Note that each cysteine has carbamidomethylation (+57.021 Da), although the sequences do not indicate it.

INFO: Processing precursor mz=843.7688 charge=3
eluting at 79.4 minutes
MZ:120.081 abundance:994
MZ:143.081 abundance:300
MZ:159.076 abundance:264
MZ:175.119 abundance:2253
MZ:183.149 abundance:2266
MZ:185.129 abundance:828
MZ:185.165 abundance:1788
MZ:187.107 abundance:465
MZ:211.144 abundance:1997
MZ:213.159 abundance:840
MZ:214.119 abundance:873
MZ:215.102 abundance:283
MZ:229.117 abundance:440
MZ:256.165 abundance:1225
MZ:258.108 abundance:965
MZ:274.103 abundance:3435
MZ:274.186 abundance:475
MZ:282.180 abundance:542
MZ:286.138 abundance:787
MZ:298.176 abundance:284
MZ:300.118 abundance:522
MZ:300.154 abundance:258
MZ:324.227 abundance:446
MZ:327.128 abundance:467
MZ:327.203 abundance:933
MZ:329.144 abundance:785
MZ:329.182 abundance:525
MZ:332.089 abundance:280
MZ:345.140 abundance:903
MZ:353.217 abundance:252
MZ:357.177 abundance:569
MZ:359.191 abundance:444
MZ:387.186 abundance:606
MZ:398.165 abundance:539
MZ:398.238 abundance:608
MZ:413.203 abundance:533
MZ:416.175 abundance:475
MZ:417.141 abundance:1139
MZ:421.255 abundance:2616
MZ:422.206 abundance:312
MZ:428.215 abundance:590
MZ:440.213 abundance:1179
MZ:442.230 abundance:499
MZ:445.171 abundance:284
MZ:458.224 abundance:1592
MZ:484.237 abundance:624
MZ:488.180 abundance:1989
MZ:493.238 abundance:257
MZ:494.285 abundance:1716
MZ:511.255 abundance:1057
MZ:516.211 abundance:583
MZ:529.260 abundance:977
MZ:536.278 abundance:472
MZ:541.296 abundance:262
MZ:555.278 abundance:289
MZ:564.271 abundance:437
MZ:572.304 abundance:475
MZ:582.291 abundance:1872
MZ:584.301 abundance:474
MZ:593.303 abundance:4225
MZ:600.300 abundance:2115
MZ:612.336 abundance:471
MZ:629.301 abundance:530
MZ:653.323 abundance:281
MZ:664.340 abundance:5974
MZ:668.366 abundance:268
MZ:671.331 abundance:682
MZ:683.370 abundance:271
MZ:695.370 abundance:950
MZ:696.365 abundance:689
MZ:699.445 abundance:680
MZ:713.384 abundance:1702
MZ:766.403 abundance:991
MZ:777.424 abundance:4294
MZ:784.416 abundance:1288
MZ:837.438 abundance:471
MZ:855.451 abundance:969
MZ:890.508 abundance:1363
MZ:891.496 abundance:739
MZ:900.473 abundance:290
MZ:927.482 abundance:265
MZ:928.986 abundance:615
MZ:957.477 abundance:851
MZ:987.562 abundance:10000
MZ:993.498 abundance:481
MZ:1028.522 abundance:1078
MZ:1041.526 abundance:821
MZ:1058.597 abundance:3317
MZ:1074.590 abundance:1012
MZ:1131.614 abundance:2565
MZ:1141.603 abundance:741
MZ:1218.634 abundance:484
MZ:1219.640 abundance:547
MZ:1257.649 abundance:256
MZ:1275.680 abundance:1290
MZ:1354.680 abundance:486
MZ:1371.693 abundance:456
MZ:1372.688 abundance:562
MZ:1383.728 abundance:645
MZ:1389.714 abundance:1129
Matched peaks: y1 +R 175.119, y2 +V 274.186, y3 +F 421.255, y4 +D 536.278, y5 +G 593.303, y6 +A 664.340, y7 +L 777.424, y8 +L 890.508, y9 +P 987.562, y9^2+ 494.285, y10 +S 1074.590, y11 +G 1131.614, y12 +S 1218.634, y13 +G 1275.680, y14 +N 1389.714, b2 +TG 159.076, b3 +D 274.103, b4 +L 387.186, b5 +A 458.224, b6 +A 529.260, b7 +A 600.300, b8 +L 713.384, b9 +A 784.416, b10 +A 855.451, b12 +AD 1041.526, y13-18 1257.649, y14-18 1371.693, y14-17 1372.688, b5-18 440.213, b6-18 511.255, b7-18 582.291, b9-18 766.403, b10-18 837.438, a4 359.191, a7 572.304, internal AA 143.081, internal PL-28 183.149, internal LA 185.129, internal DV-28 187.107, internal PL 211.144, internal VN 214.119, internal DV 215.102, internal DL 229.117, internal LAA 256.165, internal AAD 258.108, internal GDL 286.138, internal SPL 298.176, internal DLA 300.154, internal PLL 324.227, internal LAAA 327.203, internal DVN 329.144, internal GDLA 357.177, immonium F 120.081, y8 iso1 891.496, y12 iso1 1219.640
Shortlist: {"TGDLAAALAAADVNGSGSPLLAGDFVR": "99%"}
Chemical formula: C109H177N31O38
Monoisotopic mass: 2528.2871 Da
Precursor mass error: -1.0 ppm
Matched intensity: 72%
Bond coverage: 24 of 26
Taxon: Mycobacterium tuberculosis
Measured neutral mass: 2528.285 Da
Residues the ladder does not order: T1-G2, A11-D12

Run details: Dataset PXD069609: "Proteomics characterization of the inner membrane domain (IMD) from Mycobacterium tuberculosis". Material from Mycobacterium tuberculosis TBR27 was analysed. The sample: material: inner membrane domain fraction; medium: Middlebrook 7H9 with OADC. Digestion was done with trypsin. What were the spectra measured on? Q Exactive.